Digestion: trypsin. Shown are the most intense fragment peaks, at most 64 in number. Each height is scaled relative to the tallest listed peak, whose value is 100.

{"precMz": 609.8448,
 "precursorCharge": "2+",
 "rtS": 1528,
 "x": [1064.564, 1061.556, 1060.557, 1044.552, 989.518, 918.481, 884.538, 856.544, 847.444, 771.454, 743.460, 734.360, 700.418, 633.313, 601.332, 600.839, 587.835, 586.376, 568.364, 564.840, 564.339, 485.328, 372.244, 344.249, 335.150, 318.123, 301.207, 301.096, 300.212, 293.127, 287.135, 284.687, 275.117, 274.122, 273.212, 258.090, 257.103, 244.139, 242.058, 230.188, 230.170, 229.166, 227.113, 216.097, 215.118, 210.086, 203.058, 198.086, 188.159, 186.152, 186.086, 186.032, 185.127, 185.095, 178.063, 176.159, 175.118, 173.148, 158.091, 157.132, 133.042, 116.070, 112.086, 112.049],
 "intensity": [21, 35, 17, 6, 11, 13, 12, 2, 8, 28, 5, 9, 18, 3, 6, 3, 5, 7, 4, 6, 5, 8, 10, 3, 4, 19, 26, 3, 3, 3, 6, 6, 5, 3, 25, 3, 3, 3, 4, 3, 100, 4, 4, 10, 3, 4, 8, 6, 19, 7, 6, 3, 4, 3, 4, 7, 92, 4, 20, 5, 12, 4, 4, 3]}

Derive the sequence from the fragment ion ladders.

The uncharged mass of the precursor at m/z 609.8448 (2+) is 1217.675 Da.

The y ladder begins at 19.018 (water plus a proton) and is read from the C-terminus:
y1 175.118: +156.100 = R
y2 335.150: +160.032 = C(+57.02)
y? 633.313: +298.163 = a gap (residues unknown)
y? 734.360: +101.047 = T
y? 847.444: +113.084 = L/I
y? 918.481: +71.037 = A
What remains between the final y ion and the whole peptide (MH+)? 300.20 = A with the terminal +229.16

Reading from the N-terminal end, the b series starts at a proton (1.007):
b1 301.207: +300.200 = A with the terminal +229.16
b2 372.244: +71.037 = A
b3 485.328: +113.084 = L/I
b4 586.376: +101.048 = T
b5 700.418: +114.042 = N
b6 771.454: +71.036 = A
b7 884.538: +113.084 = L/I
Remainder from the last b ion to MH+ minus water: 316.13 = maybe C(+57.02) + R; order not shown

Assigned peptide [TMT6plex]-AALTNAIC[Carbamidomethyl]R, theoretical mass 1217.675 Da. The steps do not tell L from I, so the letters chosen there are not shown by the ladders.

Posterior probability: 99%
Assignments:
ion	m/z
whole tag	230.170
y1	175.118
b6	771.454
b1	301.207
a1	273.212
y1-NH3	158.091
y2-NH3	318.123
b5	700.418
y8	918.481
b7	884.538
imm. C(cam)	133.042
int. TN	216.097
b2	372.244
y6	734.360
y7	847.444
b3	485.328
b4	586.376
int. NA	186.086
int. TN-H2O	198.086
parent-NH3^2	601.332
int. TNA	287.135
a6	743.460
int. AL-CO	157.132
int. AL	185.127
y2	335.150
b4-H2O	568.364
imm. R-NH3	112.086
parent-H2O^2	600.839
int. IC[Carbamidomethyl]	274.122
y5	633.313
a2	344.249
a7	856.544